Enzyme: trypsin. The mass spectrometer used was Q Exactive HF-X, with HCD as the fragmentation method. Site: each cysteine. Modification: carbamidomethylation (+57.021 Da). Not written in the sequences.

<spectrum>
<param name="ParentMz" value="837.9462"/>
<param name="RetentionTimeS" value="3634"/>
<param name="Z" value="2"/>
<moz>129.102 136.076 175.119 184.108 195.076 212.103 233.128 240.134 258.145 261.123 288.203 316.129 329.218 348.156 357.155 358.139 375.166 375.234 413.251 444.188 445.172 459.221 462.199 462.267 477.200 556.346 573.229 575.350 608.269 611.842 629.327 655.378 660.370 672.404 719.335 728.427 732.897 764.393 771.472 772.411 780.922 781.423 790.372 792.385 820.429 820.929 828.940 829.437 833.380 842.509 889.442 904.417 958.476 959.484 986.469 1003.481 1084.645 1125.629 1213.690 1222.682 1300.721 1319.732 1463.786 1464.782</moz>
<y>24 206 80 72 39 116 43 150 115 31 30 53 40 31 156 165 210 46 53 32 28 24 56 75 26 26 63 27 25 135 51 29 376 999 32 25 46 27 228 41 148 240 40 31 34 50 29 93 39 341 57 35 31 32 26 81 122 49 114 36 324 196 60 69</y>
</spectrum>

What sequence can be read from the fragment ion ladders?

The 2+ precursor ion, m/z 837.9462, has neutral mass 1673.878 Da.

y-ion ladder, read starting at the C-terminus, from H2O plus a proton (19.018):
y1 175.119: +156.101 = R
y2 288.203: +113.084 = L/I
y3 375.234: +87.031 = S
y4 462.267: +87.033 = S
y5 575.350: +113.083 = L/I
y6 672.404: +97.054 = P
y7 771.472: +99.068 = V
y8 842.509: +71.037 = A
y? 1084.645: +242.136 = perhaps E + L/I, or K + N (order unknown)
y? 1213.690: +129.045 = E
y? 1300.721: +87.031 = S
y? 1463.786: +163.065 = Y
End of the y ladder to MH+: 211.10 = perhaps N + P (order unknown)

Start at 1.007 (a proton) and follow the b series from the N-terminus:
b2 212.103: +211.096 = perhaps N + P (order unknown)
b3 375.166: +163.063 = Y
b4 462.199: +87.033 = S
b? 833.380: +371.181 = a gap, not read here
b? 904.417: +71.037 = A
b? 1003.481: +99.064 = V

From these steps alone: [211.096]YSE[242.136]AVPLSSLR. Each L may be isoleucine.

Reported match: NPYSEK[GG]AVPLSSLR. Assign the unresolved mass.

NP accounts for the 211.096 gap (calc. 211.096).
K[GG] accounts for the 242.136 gap (calc. 242.138).
The peptide's calculated mass is 1673.874 Da.

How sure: almost certain, 99%
Fragment ions: {"Y immonium": 136.076, "y1": 175.119, "a2": 184.108, "b2-NH3": 195.076, "b2": 212.103, "int(PY-CO)": 233.128, "int(PY)": 261.123, "y2": 288.203, "int(PYS)": 348.156, "b3-H2O": 357.155, "b3-NH3": 358.139, "b3": 375.166, "y3": 375.234, "int(K[GG]AV)": 413.251, "b4-H2O": 444.188, "b4-NH3": 445.172, "int(SEK[GG])": 459.221, "b4": 462.199, "y4": 462.267, "int(PYSE)": 477.200, "b5-H2O": 573.229, "y5": 575.350, "y6-NH3": 655.378, "y6": 672.404, "int(PYSEK[GG])": 719.335, "y7": 771.472, "y13-NH3++": 772.411, "y13++": 780.922, "y13++ isotope": 781.423, "int(PYSEK[GG]A)": 790.372, "prec-H2O++": 828.940, "prec-NH3++": 829.437, "b6": 833.380, "y8": 842.509, "b7": 904.417, "b8": 1003.481, "y9": 1084.645, "y10": 1213.690, "y11": 1300.721, "y12": 1463.786, "y12 isotope": 1464.782}